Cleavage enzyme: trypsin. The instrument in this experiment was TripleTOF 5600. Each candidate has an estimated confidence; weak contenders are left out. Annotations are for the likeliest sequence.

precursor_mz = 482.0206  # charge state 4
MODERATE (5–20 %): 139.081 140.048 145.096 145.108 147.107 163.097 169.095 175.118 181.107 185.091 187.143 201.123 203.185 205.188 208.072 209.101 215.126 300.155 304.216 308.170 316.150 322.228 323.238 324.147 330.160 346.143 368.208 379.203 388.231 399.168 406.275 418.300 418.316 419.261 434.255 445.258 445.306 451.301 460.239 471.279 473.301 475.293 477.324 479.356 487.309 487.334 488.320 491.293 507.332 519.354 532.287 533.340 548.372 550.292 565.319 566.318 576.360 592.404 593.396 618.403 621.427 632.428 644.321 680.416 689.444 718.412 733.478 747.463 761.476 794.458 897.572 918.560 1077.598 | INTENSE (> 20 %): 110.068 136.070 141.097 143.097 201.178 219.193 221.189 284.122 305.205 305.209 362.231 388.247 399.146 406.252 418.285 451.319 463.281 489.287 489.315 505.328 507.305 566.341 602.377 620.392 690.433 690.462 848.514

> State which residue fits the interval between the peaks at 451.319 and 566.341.
Observed difference: 115.022. Matching residue: aspartate (D). Residue mass: 115.027.

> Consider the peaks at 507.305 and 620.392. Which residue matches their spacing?
Taking the difference yields 113.087, in agreement with leucine or isoleucine (L/I), residue mass 113.084.

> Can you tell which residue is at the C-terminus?
Lysine, i.e. K.

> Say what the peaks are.
451.32: y1 | 566.34: y2 | 794.46: y4 | 507.31: b2 | 620.39: b3 | 733.48: b4 | 848.51: b5 | 602.38: b3-H2O | 592.40: a3

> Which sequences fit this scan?
[iTRAQ8plex]-TTIIDPADDLDK[iTRAQ8plex]
Conf.: 99%
Other possibilities: none found

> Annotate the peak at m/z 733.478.
m/z 733.478: b4, the first 4 residues (TTII), charge 1+.

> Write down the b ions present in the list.
b2, b3, b4 and b5.